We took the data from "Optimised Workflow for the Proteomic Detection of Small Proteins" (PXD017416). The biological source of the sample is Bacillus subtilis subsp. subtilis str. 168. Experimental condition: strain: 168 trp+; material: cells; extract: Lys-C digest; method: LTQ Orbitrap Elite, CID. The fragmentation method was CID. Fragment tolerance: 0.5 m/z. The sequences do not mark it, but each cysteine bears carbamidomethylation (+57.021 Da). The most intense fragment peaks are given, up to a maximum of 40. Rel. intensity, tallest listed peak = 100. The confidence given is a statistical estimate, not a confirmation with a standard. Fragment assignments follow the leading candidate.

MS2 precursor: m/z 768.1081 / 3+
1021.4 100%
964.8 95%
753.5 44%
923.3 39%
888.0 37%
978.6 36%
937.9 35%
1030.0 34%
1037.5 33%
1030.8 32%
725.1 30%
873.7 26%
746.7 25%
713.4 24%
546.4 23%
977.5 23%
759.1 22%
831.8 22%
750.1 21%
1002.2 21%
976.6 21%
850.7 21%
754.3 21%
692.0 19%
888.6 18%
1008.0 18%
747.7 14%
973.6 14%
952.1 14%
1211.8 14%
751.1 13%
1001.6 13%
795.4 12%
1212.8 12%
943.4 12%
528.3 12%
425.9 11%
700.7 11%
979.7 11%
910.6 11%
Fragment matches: 713.4 = y7; 850.7 = y8; 425.9 = y8^2; 978.6 = y9; 546.4 = y10^2; 831.8 = y14^2; 888.0 = y15^2; 937.9 = y16^2; 1001.6 = y17^2; 1037.5 = y18^2; 692.0 = y18^3; 725.1 = y19^3; 528.3 = b5; 910.6 = b8; 1211.8 = b10; 795.4 = b13^2; 873.7 = b15^2; 923.3 = b16^2; 973.6 = b17^2; 1030.0 = b18^2; 964.8 = b17-H2O^2; 979.7 = y9 13C; 1212.8 = b10 13C
Top hit: (+43.01)-SVAQVILRWDLQHGVVTIPK, 75%; alternatively anything else, 25%
Precursor neutral mass: 2301.302 Da